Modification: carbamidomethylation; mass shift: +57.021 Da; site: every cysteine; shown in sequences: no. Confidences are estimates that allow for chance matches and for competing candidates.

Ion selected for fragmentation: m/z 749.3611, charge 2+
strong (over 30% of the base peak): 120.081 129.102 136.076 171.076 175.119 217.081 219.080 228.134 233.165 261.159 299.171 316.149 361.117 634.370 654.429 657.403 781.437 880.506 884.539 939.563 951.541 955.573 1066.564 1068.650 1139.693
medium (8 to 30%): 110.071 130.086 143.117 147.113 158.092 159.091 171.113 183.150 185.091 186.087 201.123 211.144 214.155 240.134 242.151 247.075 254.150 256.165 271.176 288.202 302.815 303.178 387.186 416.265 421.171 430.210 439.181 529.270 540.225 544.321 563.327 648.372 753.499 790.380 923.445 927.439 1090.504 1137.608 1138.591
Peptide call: DMNADAVFAFQLR [confident]
Modifications: none; Elemental formula: C66H100N18O20S; Theoretical neutral mass: 1496.7082 Da; Precursor mass error: -0.4 ppm; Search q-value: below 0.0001; Measured neutral mass: 1496.708 Da; Order not shown by the fragments: D1-M2
Ions assigned:
y_6 781.437
F immonium 120.081
y_1 175.119
y_8 951.541
y_9 1066.564
y_7 880.506
a_2 219.080
b_3 361.117
y_5 634.370
b_2 247.075
y_10 1137.608
y_3 416.265
y_4 563.327
y_2 288.202
y_1-NH3 158.092
y_2-NH3 271.176
Probable co-eluting peptide: AGVMALANLLQIQR, 2+, precursor 749.43. Ions: b_3 228.134, y_2 303.178, b_5 430.210, y_4 544.321, y_5 657.403, y_8 955.573, y_9 1068.650, y_10 1139.693

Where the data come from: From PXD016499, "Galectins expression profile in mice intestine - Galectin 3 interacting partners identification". The sample was sourced from Mus musculus. Recorded for this sample: strain: C57BL/6; material: jejunum enterocytes. Proteins were subjected to digestion with trypsin. Ions fragmented via HCD.